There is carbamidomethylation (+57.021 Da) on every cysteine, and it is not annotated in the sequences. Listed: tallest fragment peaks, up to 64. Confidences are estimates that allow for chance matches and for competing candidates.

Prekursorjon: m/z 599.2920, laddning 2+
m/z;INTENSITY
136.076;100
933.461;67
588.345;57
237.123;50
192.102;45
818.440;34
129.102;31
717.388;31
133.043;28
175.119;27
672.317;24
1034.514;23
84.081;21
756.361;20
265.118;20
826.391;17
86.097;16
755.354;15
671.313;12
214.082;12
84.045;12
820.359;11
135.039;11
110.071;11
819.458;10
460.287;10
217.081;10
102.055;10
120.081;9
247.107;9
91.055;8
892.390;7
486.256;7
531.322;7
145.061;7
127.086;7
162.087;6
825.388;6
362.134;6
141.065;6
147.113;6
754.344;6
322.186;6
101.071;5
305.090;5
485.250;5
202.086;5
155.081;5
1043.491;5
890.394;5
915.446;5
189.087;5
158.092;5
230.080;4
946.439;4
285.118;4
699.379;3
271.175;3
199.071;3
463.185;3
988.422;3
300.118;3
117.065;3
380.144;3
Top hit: YTDTEGATALR (confidence 99%)
Modified residues: none | Calculated monoisotopic mass: 1196.5673 Da | Mass error: +1.8 ppm | Intensity explained: 56% | Bond coverage: 8 of 10 | Observed mass: 1196.569 Da | Order not shown by the fragments: T8-L10
Identified fragments:
- imm E-H2O, 84.045
- imm L/I, 86.097
- imm E, 102.055
- imm Y, 136.076
- y1-NH3, 158.092
- y1, 175.119
- TD-CO internal, 189.087
- TD-H2O internal, 199.071
- TD internal, 217.081
- a2, 237.123
- b2-H2O, 247.107
- b2, 265.118
- y2-NH3, 271.175
- b3-H2O, 362.134
- b3, 380.144
- y4, 460.287
- b4-H2O, 463.185
- y5, 531.322
- y6, 588.345
- y7-H2O, 699.379
- y7, 717.388
- y8, 818.440
- y9-H2O, 915.446
- y9, 933.461
- y10, 1034.514

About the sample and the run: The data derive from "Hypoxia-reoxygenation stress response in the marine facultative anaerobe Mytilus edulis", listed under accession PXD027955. Organism(s): Mytilus edulis. Sample details: material: digestive gland mitochondria; extract: phosphoprotein enrichment; treatment: normoxic control. The protein sample was treated with trypsin for digestion. What were the spectra measured on? Q Exactive.